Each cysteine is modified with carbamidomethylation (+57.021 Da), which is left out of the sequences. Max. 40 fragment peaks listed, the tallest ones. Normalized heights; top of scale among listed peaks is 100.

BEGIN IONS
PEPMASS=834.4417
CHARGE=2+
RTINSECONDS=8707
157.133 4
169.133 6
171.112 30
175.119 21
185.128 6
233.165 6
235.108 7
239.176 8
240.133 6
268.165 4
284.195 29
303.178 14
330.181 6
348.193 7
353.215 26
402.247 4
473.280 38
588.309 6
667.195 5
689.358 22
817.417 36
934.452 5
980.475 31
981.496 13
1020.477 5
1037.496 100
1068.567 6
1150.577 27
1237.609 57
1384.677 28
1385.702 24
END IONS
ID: VALFSLGYQTDAVQR
Match probability: 99%
Alternative assignments: none in contention
Formula: C75H118N20O23 | Theoretical neutral mass: 1666.8679 Da | Matched intensity: 81% | Bonds covered: 13 of 14 | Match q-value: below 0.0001 | Taxon: Pseudomonas aeruginosa | Residues the ladder does not order: V1-A2
Explained peaks:
1037.496: y9
1237.609: y11
473.280: y4
817.417: y7
980.475: y8
171.112: b2
284.195: b3
1384.677: y12
1150.577: y10
689.358: y6
175.119: y1
303.178: y2
235.108: internal FS
348.193: internal LFS
588.309: y5
330.181: internal LFS-H2O
185.128: internal AL
1020.477: y9-NH3
402.247: y3
157.133: internal AL-CO

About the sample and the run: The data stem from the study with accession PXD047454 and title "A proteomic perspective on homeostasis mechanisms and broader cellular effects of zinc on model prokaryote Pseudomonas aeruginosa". The sample is from Pseudomonas aeruginosa PAO1. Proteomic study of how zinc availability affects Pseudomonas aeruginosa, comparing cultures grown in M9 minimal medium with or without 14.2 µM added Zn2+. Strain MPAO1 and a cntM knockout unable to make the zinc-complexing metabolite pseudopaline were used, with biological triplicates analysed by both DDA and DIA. Sample conditions: material: cells; medium: M9 minimal medium; time: 16 h (mid-log phase). Proteins were digested with trypsin. Note that the instrument was Q Exactive.